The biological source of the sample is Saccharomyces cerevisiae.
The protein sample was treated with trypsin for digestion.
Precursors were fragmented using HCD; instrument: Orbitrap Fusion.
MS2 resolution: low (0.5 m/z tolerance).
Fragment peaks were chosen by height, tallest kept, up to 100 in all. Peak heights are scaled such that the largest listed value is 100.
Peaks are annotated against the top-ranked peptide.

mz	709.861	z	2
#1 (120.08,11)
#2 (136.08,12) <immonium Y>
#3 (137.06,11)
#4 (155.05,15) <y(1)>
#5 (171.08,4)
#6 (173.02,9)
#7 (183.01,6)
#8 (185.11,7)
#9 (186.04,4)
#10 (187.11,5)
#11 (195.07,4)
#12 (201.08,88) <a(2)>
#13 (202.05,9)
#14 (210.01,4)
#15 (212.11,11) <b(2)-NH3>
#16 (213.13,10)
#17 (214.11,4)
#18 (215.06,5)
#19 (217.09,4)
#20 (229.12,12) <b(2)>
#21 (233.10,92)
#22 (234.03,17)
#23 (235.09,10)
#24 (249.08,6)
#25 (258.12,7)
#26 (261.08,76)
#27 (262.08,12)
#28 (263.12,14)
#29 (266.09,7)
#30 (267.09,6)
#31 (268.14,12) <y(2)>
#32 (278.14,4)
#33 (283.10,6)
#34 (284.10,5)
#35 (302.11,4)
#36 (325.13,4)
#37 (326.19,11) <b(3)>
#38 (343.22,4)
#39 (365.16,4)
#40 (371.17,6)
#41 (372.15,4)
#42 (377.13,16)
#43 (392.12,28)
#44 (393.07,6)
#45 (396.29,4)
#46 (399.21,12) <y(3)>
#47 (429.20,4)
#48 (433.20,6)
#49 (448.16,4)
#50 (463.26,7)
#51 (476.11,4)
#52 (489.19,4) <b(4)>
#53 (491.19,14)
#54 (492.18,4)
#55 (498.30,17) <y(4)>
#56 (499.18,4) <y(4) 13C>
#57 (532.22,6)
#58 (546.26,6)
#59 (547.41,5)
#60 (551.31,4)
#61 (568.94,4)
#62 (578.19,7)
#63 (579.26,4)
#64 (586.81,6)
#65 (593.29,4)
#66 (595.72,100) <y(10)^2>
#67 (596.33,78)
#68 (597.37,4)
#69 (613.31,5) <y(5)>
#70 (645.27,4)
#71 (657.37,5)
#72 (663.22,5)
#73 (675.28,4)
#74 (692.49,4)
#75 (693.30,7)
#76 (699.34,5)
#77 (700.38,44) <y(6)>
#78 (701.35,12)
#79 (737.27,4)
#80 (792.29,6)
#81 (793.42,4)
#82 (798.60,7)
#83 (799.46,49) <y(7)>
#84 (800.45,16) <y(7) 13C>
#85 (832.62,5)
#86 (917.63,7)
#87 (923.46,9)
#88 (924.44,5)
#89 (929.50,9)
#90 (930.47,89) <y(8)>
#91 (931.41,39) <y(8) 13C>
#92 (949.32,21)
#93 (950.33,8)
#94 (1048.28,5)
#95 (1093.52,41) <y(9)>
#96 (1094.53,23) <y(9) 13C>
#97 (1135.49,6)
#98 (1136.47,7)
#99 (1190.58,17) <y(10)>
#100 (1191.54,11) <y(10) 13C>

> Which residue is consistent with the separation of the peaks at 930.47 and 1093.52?
gap=163.05; residue=tyrosine (Y); residue mass=163.06

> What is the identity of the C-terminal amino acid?
K, that is, lysine.

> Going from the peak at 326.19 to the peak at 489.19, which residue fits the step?
The gap is 163.00, which matches tyrosine (Y), residue mass 163.06.

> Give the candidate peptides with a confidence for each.
DIPYMVSDVMLK[Label:13C(6)15N(2)] [0.99]

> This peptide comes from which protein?
Damage-control phosphatase YMR027W (YMR027W, Q04371), residues 285 to 296.

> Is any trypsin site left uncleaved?
Missed sites: 0.

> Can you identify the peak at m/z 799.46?
For m/z 799.46, the assignment is y(7): the last 7 residues (VSDVMLK), charge 1+.

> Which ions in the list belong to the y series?
y1, y2, y3, y4, y5, y6, y7, y8, y9 and y10.